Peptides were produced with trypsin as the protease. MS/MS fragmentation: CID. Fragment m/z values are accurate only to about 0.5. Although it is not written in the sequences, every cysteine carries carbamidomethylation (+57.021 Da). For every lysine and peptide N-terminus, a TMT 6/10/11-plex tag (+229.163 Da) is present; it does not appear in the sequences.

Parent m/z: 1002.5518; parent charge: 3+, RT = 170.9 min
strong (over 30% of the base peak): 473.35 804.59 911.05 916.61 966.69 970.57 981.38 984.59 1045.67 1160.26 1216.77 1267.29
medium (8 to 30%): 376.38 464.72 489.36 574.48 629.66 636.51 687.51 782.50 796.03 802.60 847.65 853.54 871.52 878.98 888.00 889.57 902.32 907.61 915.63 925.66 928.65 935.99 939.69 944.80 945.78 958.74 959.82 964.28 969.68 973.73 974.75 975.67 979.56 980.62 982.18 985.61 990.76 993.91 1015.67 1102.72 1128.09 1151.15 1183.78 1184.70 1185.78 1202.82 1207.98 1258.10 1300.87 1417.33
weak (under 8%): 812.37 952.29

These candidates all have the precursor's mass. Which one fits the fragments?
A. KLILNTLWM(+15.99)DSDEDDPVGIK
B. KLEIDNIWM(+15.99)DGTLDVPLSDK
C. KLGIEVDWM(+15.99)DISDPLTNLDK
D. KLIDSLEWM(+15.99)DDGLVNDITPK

Candidate D. b and y ions with a match: 3 for A, 6 for B, 3 for C and 22 for D.

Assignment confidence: secure, 99%
Explained peaks: 376.38 y1; 473.35 y2; 574.48 y3; 629.66 b7++; 687.51 y4; 796.03 b9++; 802.60 y5; 853.54 b10++; 911.05 b11++; 916.61 y6; 928.65 b4; 939.69 y14++ or b12++; 1015.67 y7; 1045.67 b14++; 1102.72 b15++; 1151.15 b16-H2O++; 1160.26 b16++; 1185.78 y9; 1216.77 b17++; 1267.29 b18++; 1300.87 y10